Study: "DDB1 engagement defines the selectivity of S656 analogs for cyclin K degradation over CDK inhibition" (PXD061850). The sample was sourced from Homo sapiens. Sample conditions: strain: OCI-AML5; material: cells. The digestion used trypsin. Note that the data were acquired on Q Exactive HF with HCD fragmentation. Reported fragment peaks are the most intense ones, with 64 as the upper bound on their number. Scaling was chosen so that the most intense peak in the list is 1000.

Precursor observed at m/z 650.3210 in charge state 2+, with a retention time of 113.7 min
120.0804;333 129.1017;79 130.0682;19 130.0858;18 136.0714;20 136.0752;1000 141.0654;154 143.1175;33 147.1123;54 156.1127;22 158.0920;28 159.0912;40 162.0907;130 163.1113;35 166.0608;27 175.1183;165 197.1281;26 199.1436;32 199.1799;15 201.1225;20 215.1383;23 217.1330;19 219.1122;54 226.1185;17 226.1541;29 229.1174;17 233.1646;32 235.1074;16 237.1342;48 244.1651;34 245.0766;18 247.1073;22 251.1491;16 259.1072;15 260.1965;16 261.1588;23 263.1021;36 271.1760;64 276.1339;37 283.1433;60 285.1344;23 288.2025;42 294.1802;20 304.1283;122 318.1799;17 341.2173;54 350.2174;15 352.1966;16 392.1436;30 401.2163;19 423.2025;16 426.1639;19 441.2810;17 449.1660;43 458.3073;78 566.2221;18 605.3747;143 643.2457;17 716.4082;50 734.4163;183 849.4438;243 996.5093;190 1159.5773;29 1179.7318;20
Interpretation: [+26.0157]-GGYFDEFGIIR - probable, 90%
Calculated mass: 1298.6295 Da
Precursor mass error: -1.6 ppm
Bonds covered: 8 of 10
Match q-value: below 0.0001
Protein match: Glucose-6-phosphate 1-dehydrogenase (G6PD, P11413)
Protein positions: 247-257
Protein's organism: Homo sapiens
Precursor neutral mass: 1298.627 Da
Order not shown by the fragments: G1-G2, G8-I9
Labelled peaks:
120.0804;333(immonium F) 129.1017;79(?) 130.0682;19(?) 130.0858;18(?) 136.0714;20(?) 136.0752;1000(immonium Y) 141.0654;154(b2) 143.1175;33(?) 147.1123;54(?) 156.1127;22(?) 158.0920;28(y1-NH3) 159.0912;40(?) 162.0907;130(?) 163.1113;35(?) 166.0608;27(?) 175.1183;165(y1) 197.1281;26(?) 199.1436;32(?) 199.1799;15(?) 201.1225;20(?) 215.1383;23(?) 217.1330;19(?) 219.1122;54(?) 226.1185;17(?) 226.1541;29(?) 229.1174;17(?) 233.1646;32(?) 235.1074;16(int. FD-CO) 237.1342;48(?) 244.1651;34(?) 245.0766;18(int. DE) 247.1073;22(?) 251.1491;16(?) 259.1072;15(?) 260.1965;16(?) 261.1588;23(?) 263.1021;36(int. FD) 271.1760;64(y2-NH3) 276.1339;37(a3) 283.1433;60(?) 285.1344;23(?) 288.2025;42(y2) 294.1802;20(?) 304.1283;122(b3) 318.1799;17(int. FGI) 341.2173;54(?) 350.2174;15(?) 352.1966;16(?) 392.1436;30(int. FDE) 401.2163;19(?) 423.2025;16(?) 426.1639;19(int. YFD) 441.2810;17(y4-NH3) 449.1660;43(int. DEFG) 458.3073;78(y4) 566.2221;18(b5) 605.3747;143(y5) 643.2457;17(?) 716.4082;50(y6-H2O) 734.4163;183(y6) 849.4438;243(y7) 996.5093;190(y8) 1159.5773;29(y9) 1179.7318;20(?)